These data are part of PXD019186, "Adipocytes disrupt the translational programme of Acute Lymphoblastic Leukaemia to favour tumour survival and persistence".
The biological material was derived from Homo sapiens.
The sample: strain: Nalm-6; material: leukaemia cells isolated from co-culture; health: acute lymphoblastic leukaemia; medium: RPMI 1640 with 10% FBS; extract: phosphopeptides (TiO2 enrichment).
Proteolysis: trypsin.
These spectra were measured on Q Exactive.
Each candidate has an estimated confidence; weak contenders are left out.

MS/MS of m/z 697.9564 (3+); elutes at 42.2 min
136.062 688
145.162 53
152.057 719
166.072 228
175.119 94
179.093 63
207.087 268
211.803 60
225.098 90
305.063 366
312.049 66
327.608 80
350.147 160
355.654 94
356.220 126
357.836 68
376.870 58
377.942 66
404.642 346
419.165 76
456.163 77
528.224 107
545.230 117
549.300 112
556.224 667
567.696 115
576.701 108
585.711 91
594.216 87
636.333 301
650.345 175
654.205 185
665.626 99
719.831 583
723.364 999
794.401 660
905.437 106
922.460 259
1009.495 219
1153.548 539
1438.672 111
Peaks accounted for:
175.119,y(1)
207.087,b(2)-H3PO4
305.063,b(2)
327.608,b(5)++
350.147,internal PDH
355.654,b(7)-H3PO4++
404.642,b(7)++
419.165,b(4)-H3PO4
549.300,y(5)
556.224,b(5)-H3PO4
576.701,b(11)-H2O++
585.711,b(11)++
636.333,y(6)
654.205,b(5)
719.831,y(15)++
723.364,y(7)
794.401,y(8)
905.437,y(9)-NH3
922.460,y(9)
1009.495,y(10)
1153.548,y(12)
1438.672,y(15)
Possible peptides:
#1 HS(ph)PDHPGMGSSQASSSSSLR, 0.99
PTMs: phosphorylation on S2
Chemical formula: C79H127N28O35PS
Error: -0.2 ppm
Matched intensity: 68%
Backbone bonds with an ion: 11 of 19
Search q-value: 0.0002
Protein's organism: Homo sapiens